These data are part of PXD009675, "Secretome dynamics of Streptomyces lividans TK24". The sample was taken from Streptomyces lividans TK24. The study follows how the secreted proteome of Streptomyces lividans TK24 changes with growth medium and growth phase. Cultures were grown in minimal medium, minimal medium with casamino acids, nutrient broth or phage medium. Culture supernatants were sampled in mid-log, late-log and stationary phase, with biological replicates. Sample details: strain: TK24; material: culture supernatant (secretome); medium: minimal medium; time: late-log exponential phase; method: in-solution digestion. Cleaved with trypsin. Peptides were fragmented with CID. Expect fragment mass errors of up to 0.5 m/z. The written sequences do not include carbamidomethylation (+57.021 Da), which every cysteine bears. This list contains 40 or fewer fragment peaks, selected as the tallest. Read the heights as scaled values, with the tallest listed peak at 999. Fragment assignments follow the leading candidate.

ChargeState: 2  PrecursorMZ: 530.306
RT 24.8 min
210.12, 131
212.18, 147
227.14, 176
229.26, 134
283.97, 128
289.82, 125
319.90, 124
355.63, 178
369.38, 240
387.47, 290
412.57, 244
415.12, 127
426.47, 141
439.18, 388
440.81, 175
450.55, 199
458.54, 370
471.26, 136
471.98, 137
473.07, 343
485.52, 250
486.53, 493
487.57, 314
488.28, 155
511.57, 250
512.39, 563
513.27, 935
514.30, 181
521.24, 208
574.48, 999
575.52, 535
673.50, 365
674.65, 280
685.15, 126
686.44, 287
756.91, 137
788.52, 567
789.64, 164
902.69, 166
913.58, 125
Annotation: 369.38 [b4-H2O], 574.48 [y5], 673.50 [y6], 686.44 [b7], 788.52 [y7], 789.64 [y7 iso1], 913.58 [b9]
Candidate peptides:
1. TGLDVSLLNK [very strong]
PTMs: none
Elemental formula: C46H82N12O16
Calculated monoisotopic mass: 1058.5972 Da
Bond coverage: 5 of 9
Precursor neutral mass: 1058.597 Da
Order taken from the database: T1-L3, S6-L7, L8-N9